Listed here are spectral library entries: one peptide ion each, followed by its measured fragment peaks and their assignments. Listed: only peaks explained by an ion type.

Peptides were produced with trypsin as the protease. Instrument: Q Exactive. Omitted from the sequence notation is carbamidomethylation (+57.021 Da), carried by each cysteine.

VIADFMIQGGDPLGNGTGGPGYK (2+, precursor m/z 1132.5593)
104.053 3 imm(M)
120.081 32 imm(F)
129.102 10 y1-H2O
130.086 4 y1-NH3
136.076 10 imm(Y)
147.113 6 y1
155.082 5 GP internal
157.134 4 IA-CO internal
185.129 9 IA internal
185.165 30 a2
187.071 5 AD internal
212.102 5 GGP internal
213.160 24 b2
217.137 3 MI-CO internal
235.108 10 DF-CO internal
245.131 3 MI internal
251.122 9 FM-CO internal
263.103 19 DF internal
279.117 17 FM internal
284.200 4 b3
300.155 13 IAD internal
334.140 43 ADF internal
394.144 10 DFM internal
399.224 16 b4
447.226 4 y4-NH3
464.253 29 y4
465.179 18 ADFM internal
521.271 21 y5
546.293 6 b5
578.287 42 y6
677.332 12 b6
679.334 7 y7
736.361 25 y8
850.402 6 y9
907.427 36 y10
1100.535 19 y12-NH3
1117.560 100 y12
1346.627 17 y15
1456.687 5 y16-H2O
1457.680 10 y16-NH3
Chance of being right: 99%

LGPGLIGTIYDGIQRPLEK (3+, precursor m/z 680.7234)
102.055 15 imm(E)
127.087 24 GP-CO internal
129.102 31 y1-H2O
130.087 26 y1-NH3
136.076 80 imm(Y)
143.118 25 a2
147.113 35 y1
155.082 91 GP internal
187.144 23 TI-CO internal
212.104 34 GPG internal
215.139 15 TI internal
240.171 10 a3
243.134 14 LE internal
254.151 32 IGT-H2O internal
258.145 11 y2-H2O
268.166 48 b3
272.162 18 IGT internal
276.156 7 y2
297.193 47 a4
325.187 27 b4
341.219 24 GLIG internal
381.249 6 PGLI internal
410.277 34 a5
438.269 13 b5
486.294 17 y4
642.388 7 y5
770.451 27 y6
801.944 6 y14++
940.558 82 y8
1055.585 60 y9
1218.648 100 y10
1489.795 93 y13
Chance of being right: 99%